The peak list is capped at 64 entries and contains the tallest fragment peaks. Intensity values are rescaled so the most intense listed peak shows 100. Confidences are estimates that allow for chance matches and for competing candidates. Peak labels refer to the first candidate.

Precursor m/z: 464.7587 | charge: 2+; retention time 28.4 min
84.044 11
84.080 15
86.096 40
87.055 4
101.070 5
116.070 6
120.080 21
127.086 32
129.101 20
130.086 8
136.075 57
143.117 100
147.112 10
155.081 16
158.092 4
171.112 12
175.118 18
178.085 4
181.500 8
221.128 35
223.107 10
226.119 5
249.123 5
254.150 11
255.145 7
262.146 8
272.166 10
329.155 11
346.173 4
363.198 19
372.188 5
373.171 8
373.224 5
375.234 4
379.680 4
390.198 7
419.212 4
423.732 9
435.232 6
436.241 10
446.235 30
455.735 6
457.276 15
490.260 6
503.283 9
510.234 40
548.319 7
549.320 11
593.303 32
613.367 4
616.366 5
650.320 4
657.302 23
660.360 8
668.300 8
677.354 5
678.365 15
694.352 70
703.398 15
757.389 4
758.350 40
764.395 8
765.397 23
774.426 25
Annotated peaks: immonium Q-NH3 (84.044), immonium K-NH3 (84.080), immonium L/I (86.096), immonium Q (101.070), a2 (127.086), y1-H2O (129.101), y1-NH3 (130.086), y1 (147.112), b2 (155.081), b3 (226.119), y3-H2O (372.188), y3-NH3 (373.171), y3 (390.198), y4 (503.283), y5 (616.366), y6 (703.398), b8-H2O (764.395), y7 (774.426)
Assignment: GPASLIQDK
Est. probability: 99%
Modifications: none | Monoisotopic mass: 927.5025 Da | Precursor error: +0.3 ppm | Intensity explained: 25% | Bonds covered: 6 of 8 | Species: Pisum sativum | Order taken from the database: G1-P2, Q7-D8

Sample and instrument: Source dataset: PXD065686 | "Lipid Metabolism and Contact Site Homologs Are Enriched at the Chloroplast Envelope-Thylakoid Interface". The sample was prepared from Lathyrus oleraceus. Sample details: material: chloroplast membrane fraction; extract: sucrose gradient membrane fraction, in-gel tryptic digest. The proteins had been digested by trypsin. Instrument used: Orbitrap Eclipse.